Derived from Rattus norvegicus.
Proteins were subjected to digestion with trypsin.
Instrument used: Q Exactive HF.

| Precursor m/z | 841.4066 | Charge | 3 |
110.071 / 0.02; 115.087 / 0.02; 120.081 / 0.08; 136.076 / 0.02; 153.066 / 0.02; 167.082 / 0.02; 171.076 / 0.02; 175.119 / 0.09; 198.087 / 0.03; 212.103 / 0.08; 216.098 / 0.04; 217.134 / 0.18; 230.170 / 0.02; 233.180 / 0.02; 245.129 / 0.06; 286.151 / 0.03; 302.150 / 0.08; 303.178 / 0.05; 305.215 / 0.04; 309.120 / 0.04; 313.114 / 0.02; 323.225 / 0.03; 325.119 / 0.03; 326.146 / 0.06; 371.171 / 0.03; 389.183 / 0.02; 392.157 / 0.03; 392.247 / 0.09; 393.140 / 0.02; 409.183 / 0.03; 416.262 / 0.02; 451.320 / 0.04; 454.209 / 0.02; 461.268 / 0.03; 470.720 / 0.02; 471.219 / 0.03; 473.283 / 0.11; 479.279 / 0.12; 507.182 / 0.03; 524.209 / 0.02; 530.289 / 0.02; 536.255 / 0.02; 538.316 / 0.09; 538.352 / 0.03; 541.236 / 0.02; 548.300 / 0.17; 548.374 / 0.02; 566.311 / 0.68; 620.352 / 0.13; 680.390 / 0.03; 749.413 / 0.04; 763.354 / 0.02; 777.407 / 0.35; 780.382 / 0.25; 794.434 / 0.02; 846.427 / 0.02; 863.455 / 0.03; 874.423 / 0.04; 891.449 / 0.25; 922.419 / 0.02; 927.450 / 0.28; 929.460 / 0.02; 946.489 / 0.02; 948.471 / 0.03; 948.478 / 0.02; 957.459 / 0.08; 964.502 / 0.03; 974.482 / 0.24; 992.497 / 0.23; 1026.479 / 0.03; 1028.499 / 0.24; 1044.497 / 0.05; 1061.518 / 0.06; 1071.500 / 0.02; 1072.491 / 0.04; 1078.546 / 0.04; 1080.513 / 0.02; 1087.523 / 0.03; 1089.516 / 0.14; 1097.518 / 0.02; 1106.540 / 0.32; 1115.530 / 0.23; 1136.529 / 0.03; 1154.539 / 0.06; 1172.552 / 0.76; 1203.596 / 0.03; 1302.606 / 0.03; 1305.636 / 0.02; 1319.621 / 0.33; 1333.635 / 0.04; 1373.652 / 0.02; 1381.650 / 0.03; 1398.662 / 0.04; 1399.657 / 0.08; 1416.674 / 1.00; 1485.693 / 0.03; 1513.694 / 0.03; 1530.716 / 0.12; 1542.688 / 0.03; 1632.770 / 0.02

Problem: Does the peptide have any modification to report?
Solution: Affirmative: a TMTpro tag on the N-terminus and carbamidomethylation on C15.

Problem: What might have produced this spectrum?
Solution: [+304.2071]-SSSPNNTNPFGSTFC[+57.0215]FGLQR
Match confidence: 0.99

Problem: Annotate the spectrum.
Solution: y12+ 1416.674, y10+ 1172.552, b3+ 566.311, b5+ 777.407, y11+ 1319.621, b8+ 1106.540, y7+ 927.450, b6+ 891.449, y6+ 780.382, b7-H2O+ 974.482, y8+ 1028.499, y9+ 1115.530, b7+ 992.497, int(PF-CO) 217.134, b3-H2O+ 548.300, b8-NH3+ 1089.516, y5+ 620.352, y13+ 1530.716, b2+ 479.279, y4+ 473.283, y1+ 175.119, a3+ 538.316, b1+ 392.247, int(PN) 212.103, Imm-F 120.081, y12-NH3+ 1399.657, int(PFG) 302.150, int(PF) 245.129, int(PNN) 326.146, y10-H2O+ 1154.539, y2+ 303.178, b6-NH3+ 874.423, int(NT) 216.098, b10-NH3+ 1333.635, a5+ 749.413, a8+ 1078.546, tag ion 305.215, y12-H2O+ 1398.662, int(NT-H2O) 198.087, y13-NH3+ 1513.694, a7+ 964.502, b2-H2O+ 461.268, a6+ 863.455, b9+ 1203.596, y2-NH3+ 286.151, int(PFGS) 389.183, y3+ 416.262, y9-H2O+ 1097.518, int(PNNTN) 541.236, y6-NH3+ 763.354

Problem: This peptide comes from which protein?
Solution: Phagosome assembly factor 1 (Phaf1, O08654), residues 371 to 390.

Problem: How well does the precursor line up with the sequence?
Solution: Calculated m/z: 841.4066; error: 0.0 ppm.